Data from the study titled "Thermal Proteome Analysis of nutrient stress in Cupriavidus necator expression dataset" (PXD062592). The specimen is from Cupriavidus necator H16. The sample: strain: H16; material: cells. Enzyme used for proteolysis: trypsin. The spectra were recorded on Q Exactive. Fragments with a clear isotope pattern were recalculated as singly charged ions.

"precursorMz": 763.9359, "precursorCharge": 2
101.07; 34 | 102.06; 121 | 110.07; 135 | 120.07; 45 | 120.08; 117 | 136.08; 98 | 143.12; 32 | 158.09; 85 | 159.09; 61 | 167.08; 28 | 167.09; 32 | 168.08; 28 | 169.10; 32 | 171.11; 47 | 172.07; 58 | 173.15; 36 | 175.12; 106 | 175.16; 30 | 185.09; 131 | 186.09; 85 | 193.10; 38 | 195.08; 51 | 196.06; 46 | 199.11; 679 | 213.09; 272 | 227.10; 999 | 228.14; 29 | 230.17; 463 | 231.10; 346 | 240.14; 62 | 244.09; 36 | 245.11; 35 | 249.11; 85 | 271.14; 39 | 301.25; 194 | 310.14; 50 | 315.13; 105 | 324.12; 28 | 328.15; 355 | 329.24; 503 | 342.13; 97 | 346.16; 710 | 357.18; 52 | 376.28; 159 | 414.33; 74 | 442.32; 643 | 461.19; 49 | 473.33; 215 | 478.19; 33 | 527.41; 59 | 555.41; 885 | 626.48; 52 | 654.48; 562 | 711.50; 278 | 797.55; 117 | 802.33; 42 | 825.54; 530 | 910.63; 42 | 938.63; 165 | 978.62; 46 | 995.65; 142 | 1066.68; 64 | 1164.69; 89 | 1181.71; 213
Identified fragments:
120.07 y1 +T
249.11 y2 +E
346.16 y3 +P
461.19 y4 +D
329.24 b1 +(tmt)-V
442.32 b2 +I
555.41 b3 +L
654.48 b4 +V
711.50 b5 +G
825.54 b6 +N
938.63 b7 +L
995.65 b8 +G
1066.68 b9 +A
1181.71 b10 +D
102.06 y1-H2O
231.10 y2-H2O
328.15 y3-H2O
978.62 b8-NH3
1164.69 b10-NH3
301.25 a1
414.33 a2
527.41 a3
626.48 a4
797.55 a6
910.63 a7
143.12 int. LG-CO
171.11 int. LG
172.07 int. GN
185.09 int. DP-CO
199.11 int. PE-CO
213.09 int. DP
227.10 int. PE
228.14 int. NL
244.09 int. GAD
271.14 int. VGN
324.12 int. DPE-H2O
342.13 int. DPE
357.18 int. LGAD
230.17 cleaved tag
Candidates, best first:
  (tmt)-VILVGNLGADPET: 99%
Theoretical neutral mass: 1525.8555 Da | Cleavages seen: 12 of 12 | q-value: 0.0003